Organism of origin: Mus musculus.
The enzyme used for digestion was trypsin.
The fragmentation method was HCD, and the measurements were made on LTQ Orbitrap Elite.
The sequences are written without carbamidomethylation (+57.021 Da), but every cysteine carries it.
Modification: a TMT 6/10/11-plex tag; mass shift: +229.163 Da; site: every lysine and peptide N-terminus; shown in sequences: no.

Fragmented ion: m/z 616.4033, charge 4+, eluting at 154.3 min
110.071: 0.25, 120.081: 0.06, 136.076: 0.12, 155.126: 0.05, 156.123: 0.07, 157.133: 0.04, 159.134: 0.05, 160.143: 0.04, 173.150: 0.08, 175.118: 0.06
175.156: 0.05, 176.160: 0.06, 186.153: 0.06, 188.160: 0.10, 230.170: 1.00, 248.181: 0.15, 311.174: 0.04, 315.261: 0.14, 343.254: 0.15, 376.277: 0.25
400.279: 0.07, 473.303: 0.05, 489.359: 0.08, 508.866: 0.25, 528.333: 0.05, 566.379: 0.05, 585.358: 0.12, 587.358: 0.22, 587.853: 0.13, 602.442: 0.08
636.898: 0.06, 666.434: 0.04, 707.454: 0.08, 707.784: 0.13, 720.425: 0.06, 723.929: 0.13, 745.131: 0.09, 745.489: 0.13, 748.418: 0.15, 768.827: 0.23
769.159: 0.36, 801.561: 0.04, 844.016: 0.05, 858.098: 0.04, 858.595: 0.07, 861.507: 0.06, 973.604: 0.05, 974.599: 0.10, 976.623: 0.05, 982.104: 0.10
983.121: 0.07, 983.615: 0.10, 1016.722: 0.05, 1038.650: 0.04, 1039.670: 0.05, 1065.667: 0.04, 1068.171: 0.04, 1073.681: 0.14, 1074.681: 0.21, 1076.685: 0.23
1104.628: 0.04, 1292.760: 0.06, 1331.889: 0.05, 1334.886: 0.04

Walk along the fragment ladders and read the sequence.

Taking the precursor at m/z 616.4033 with its charge of 4+, we get a neutral mass of 2461.584 Da.

The y series goes from the C-terminus, and its starting value is water plus a proton (19.018):
y1 376.277: +357.259 = K(+229.16)
y2 489.359: +113.082 = L/I
y3 602.442: +113.083 = L/I
y5 1016.722: +414.280 = possibly G + K(+229.16)
The last y ion falls 1445.87 short of MH+, which corresponds to an unread stretch

Stepping through the b ions from the N-terminus, beginning from a proton (1.007):
b1 343.254: +342.247 = L/I with the terminal +229.16
b2 400.279: +57.025 = G
b3 528.333: +128.054 = Q
b4 585.358: +57.025 = G
b5 748.418: +163.060 = Y
b6 861.507: +113.089 = L/I
b7 974.599: +113.092 = L/I

Across the two ladders, b 974.599 to the complement of y 1016.722: 472.28 = possibly D + K(+229.16)

Result: LGQGYLL[472.28][414.280]LLK, incomplete where a mass is shown. I and L are not distinguished.

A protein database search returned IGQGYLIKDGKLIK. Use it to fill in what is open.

Gap 472.28 -> K[TMT6plex]D (472.285)
Gap 414.280 -> GK[TMT6plex] (414.279)
Calculated mass 2461.581 Da; observed 2461.584 Da.

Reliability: very strong, 99%
Peak identities: 230.170: cleaved tag, 508.866: y5^2, 376.277: y1, 343.254: b1, 748.418: b5, 315.261: a1, 707.784: y13^3 iso1, 723.929: b9^2, 585.358: b4, 136.076: imm Y, 974.599: b7, 602.442: y3, 707.454: y13^3, 489.359: y2, 400.279: b2, 858.595: y9^2 iso1, 861.507: b6, 720.425: a5, 1016.722: y5, 528.333: b3, 566.379: y6^2, 858.098: y9^2, 666.434: b8^2, 801.561: y8^2